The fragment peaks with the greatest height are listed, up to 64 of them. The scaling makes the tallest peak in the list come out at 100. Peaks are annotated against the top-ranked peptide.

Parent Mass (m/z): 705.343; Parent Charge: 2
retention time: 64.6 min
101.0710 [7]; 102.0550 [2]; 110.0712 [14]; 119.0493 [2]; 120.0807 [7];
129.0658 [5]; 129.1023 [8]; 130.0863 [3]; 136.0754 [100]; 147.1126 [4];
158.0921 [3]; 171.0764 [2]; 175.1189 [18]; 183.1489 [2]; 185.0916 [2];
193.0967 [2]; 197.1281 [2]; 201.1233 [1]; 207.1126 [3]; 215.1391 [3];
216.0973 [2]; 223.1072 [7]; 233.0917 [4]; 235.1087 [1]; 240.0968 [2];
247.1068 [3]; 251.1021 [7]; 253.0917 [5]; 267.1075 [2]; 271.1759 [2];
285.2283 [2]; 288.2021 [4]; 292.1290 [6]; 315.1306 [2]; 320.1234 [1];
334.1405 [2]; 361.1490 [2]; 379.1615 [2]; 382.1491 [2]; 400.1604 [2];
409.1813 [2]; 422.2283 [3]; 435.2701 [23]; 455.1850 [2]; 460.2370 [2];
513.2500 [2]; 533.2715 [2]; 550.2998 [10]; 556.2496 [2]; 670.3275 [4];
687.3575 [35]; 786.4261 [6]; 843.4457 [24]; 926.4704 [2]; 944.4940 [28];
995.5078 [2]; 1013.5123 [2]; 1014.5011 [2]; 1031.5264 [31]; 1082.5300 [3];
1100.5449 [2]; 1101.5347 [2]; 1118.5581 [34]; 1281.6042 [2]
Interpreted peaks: [(136.0754, "imm Y"), (687.3575, "y5"), (1118.5581, "y10"), (1031.5264, "y9"), (944.4940, "y8"), (843.4457, "y7"), (435.2701, "y3"), (175.1189, "y1"), (110.0712, "imm H"), (550.2998, "y4"), (120.0807, "imm F"), (101.0710, "a2"), (251.1021, "internal YS"), (223.1072, "internal YS-28"), (292.1290, "b3"), (786.4261, "y6"), (129.0658, "b2"), (253.0917, "internal HD"), (288.2021, "y2"), (670.3275, "y5-17"), (233.0917, "internal YS-18"), (422.2283, "y7^2+"), (158.0921, "y1-17"), (207.1126, "internal AY-28"), (1014.5011, "y9-17"), (400.1604, "internal HDF"), (1101.5347, "y10-17"), (1100.5449, "y10-18"), (1013.5123, "y9-18"), (533.2715, "y4-17"), (379.1615, "b4"), (361.1490, "b4-18"), (409.1813, "internal GVHD"), (271.1759, "y2-17"), (235.1087, "internal AY")]
Potential peptides:
1. GAYSSTGVHDFLR | 0.99
Share of listed intensity explained: 86%
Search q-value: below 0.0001
Observed mass: 1408.671 Da
Residues whose order the peaks leave open: G1-A2

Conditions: Source organism: Schistosoma mansoni. The sample: material: male head; time: adult, 45 days after mouse infection; sex: male. For digestion, trypsin was used.